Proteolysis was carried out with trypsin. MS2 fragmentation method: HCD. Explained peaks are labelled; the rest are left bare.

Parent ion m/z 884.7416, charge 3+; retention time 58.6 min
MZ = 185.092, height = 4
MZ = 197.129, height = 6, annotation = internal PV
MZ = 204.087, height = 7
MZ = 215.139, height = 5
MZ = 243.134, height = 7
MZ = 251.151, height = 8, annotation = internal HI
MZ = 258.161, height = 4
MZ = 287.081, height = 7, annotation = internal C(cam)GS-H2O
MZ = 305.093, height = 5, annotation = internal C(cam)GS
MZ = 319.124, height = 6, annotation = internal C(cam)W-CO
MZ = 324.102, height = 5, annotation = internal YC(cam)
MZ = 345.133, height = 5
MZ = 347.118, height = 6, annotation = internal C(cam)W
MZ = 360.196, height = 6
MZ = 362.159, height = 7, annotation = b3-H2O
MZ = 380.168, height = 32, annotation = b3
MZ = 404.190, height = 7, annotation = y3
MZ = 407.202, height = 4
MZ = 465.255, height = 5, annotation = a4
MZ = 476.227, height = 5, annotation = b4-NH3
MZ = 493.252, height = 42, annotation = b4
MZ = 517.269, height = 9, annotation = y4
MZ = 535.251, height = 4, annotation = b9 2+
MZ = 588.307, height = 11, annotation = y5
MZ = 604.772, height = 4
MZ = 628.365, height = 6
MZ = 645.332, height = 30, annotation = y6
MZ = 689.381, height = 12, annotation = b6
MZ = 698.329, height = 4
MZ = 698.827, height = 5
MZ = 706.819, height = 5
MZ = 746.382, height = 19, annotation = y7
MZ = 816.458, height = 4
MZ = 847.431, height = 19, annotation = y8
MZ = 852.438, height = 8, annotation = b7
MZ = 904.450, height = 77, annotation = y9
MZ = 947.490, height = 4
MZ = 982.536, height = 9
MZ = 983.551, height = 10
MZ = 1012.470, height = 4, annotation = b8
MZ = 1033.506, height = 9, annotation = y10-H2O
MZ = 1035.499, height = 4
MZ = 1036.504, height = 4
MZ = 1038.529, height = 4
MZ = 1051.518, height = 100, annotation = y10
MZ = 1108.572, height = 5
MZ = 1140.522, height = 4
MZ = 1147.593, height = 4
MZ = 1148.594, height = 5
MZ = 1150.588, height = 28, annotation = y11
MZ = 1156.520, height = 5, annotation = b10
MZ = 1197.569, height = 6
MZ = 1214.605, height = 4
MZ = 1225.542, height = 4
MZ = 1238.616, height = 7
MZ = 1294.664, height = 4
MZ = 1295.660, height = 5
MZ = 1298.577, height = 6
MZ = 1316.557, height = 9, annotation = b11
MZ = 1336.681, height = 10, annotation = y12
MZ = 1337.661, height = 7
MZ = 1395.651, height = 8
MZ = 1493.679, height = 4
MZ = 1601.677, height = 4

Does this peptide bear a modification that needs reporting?
Yes. On the peptide: carbamidomethylation on C8 and carbamidomethylation on C11.

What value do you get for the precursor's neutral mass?
That works out to 2651.203 Da: (m/z − 1.00728) × 3.

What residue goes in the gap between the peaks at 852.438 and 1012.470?
Gap 160.032: cysteine (C) with carbamidomethylation, residue mass 160.031.

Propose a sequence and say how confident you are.
NQHIPVYC(cam)GSC(cam)WVFGTTGALNDR
Confidence: confident, 99%

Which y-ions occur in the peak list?
y3, y4, y5, y6, y7, y8, y9, y10, y11 and y12.